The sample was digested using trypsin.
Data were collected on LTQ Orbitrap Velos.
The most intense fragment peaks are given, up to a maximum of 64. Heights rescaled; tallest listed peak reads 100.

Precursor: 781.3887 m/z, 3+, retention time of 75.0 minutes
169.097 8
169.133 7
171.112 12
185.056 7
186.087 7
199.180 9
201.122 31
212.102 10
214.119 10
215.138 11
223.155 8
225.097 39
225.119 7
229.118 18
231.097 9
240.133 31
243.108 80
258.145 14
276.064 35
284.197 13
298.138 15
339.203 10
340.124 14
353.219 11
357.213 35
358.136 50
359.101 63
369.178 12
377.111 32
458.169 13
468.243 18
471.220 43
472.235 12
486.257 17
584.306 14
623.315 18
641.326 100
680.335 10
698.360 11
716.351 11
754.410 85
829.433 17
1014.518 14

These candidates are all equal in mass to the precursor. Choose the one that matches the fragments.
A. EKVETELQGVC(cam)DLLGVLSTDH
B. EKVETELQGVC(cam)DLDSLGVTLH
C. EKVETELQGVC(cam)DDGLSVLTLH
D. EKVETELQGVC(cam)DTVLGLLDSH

D fits best.

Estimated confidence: 99%
Annotation:
y2: 243.108
y3: 358.136
y4: 471.220
y5: 584.306
y6: 641.326
y7: 754.410
b2: 258.145
b3: 357.213
b4: 486.257
b6: 716.351
b7: 829.433
b9: 1014.518
y2-H2O: 225.097
y3-H2O: 340.124
y6-H2O: 623.315
b2-H2O: 240.133
b3-H2O: 339.203
b4-H2O: 468.243
LG internal: 171.112
QG internal: 186.087
TV internal: 201.122
VE internal: 229.118
ET internal: 231.097
C(cam)D internal: 276.064
LGL internal: 284.197
C(cam)DT-H2O internal: 359.101
C(cam)DT internal: 377.111